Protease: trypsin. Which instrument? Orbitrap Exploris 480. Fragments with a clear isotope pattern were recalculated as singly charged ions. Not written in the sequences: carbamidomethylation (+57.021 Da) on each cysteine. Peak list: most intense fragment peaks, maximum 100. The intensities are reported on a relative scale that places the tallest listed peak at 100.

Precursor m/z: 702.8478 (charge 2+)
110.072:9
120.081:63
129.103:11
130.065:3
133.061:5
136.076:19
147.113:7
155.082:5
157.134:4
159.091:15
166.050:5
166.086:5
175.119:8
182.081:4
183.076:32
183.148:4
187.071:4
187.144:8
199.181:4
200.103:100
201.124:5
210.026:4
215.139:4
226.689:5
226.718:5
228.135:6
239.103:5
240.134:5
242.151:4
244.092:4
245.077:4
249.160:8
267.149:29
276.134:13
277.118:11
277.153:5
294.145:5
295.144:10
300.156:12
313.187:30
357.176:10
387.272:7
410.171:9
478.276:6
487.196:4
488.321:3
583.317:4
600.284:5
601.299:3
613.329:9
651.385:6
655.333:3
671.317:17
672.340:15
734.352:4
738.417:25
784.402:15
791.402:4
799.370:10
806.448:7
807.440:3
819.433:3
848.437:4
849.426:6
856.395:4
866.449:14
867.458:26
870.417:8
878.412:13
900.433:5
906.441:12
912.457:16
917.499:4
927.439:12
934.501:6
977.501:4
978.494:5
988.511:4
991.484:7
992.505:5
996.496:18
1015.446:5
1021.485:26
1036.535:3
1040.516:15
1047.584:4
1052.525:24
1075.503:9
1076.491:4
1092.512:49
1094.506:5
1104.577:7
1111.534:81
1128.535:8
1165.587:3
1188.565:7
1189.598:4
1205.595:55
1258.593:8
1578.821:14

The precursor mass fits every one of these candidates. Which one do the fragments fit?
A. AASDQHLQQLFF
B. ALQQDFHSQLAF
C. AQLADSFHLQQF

Choice C, AQLADSFHLQQF.

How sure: firm, 99%
Annotated peaks:
ion	m/z
imm(H)	110.07
imm(F)	120.08
y1	166.09
b2-NH3	183.08
int(AD)	187.07
b2	200.10
int(QL)	242.15
y2-H2O	276.13
y2-NH3	277.12
y2	294.15
int(LAD)	300.16
b3	313.19
int(DSFH)	487.20
y5	672.34
b8	870.42
y7	906.44
y9	1092.51
y10-NH3	1188.57
y10	1205.60